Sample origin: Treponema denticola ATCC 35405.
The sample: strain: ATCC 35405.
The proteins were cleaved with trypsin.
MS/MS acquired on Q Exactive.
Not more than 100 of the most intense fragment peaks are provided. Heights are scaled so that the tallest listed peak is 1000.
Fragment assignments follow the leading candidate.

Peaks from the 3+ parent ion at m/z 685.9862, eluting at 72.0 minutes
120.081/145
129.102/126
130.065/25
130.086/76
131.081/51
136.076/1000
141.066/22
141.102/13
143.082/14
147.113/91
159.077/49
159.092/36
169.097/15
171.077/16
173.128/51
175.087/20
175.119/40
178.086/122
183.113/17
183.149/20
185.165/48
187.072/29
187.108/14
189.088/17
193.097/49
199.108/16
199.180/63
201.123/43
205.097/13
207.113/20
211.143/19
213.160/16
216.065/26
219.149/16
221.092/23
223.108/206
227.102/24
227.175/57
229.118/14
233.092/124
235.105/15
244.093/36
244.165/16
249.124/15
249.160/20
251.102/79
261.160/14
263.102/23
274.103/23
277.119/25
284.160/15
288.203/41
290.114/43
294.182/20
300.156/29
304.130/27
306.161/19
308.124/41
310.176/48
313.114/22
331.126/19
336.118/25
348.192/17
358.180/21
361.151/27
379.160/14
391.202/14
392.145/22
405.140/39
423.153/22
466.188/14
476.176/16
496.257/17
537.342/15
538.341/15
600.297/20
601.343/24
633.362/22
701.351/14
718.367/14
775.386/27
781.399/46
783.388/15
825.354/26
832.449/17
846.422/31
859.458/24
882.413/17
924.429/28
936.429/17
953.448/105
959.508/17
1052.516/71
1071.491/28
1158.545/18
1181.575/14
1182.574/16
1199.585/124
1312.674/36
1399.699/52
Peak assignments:
147.113  y1+ +K
310.176  y2+ +Y
496.257  y3+ +W
781.399  y5+ +RE
391.202  y5++
953.448  y7+ +GD
1052.516  y8+ +V
1199.585  y9+ +F
600.297  y9++
1312.674  y10+ +I
1399.699  y11+ +S
251.102  b2+ +YS
129.102  y1-H2O+
130.086  y1-NH3+
936.429  y7-NH3+
1181.575  y9-H2O+
233.092  b2-H2O+
304.130  b3-H2O+
476.176  b5-H2O+
223.108  a2+
131.081  int(SA-CO)
141.066  int(SA-H2O)
159.077  int(SA)
173.128  int(SI-CO)
183.113  int(SI-H2O)
193.097  int(GY-CO)
201.123  int(SI)
221.092  int(GY)
244.093  int(ADG)
261.160  int(IF)
274.103  int(SAD)
290.114  int(GYS-H2O)
308.124  int(GYS)
331.126  int(SADG)
336.118  int(DGY)
348.192  int(SIF)
423.153  int(DGYS)
120.081  immonium F
136.076  immonium Y
159.092  immonium W
1182.574  y9-H2O+ 13C
First choice: YSADGYSIFVGDREWYK
Certainty: 99%
Share of listed intensity explained: 68%
Bond coverage: 10 of 16
Protein: Methyl-accepting chemotaxis protein (TDE_0484, Q73QF9)
Position in protein: 123-139
Neutral mass: 2054.937 Da
Stretches of unproven order: Y1-S2, A3-Y6, G11-D12, R13-E14
Further peaks fit a co-eluting peptide: ADLLIAGPGFNAGR/2 at m/z 686.37, with y1+ 175.119, b2+ 187.072, b3+ 300.156, y7+ 718.367, y8+ 775.386, y9+ 846.422, y10+ 959.508